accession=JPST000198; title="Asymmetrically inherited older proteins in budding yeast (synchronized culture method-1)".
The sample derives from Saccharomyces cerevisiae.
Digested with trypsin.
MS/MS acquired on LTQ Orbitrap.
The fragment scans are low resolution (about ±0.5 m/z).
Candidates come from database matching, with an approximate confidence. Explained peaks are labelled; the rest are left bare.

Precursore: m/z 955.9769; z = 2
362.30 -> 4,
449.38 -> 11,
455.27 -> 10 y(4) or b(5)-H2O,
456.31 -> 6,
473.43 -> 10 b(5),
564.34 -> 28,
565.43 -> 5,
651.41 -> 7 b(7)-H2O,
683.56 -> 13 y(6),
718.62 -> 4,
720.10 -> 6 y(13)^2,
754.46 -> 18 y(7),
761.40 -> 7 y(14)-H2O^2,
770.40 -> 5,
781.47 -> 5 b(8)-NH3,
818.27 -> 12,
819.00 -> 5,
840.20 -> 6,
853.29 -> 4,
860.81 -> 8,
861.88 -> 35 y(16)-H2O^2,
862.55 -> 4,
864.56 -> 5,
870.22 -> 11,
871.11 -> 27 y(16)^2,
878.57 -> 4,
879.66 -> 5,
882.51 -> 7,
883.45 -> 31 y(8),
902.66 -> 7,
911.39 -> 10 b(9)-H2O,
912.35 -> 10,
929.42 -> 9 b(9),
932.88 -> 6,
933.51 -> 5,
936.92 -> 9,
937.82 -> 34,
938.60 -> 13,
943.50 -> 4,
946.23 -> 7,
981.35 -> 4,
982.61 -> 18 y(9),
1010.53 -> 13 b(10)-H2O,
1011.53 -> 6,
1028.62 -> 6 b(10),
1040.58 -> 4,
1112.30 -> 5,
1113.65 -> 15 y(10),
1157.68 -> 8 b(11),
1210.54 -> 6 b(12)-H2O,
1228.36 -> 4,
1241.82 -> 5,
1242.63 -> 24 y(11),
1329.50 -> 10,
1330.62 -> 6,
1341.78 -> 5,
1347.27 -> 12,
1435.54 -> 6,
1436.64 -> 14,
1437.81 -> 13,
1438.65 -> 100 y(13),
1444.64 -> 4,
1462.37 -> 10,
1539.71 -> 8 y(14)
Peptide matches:
* AVSNTPVEMVEALDSSQK[Label:13C(6)] (0.99)
Molecular formula: C73[13C]6H133N21O31S
Matched intensity: 53%
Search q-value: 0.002
Protein match: Protein TMA108 (TMA108, P40462)
Measured neutral mass: 1909.939 Da
Residues whose order the peaks leave open: A1-V2, S3-N4, P6-V7, L13-K18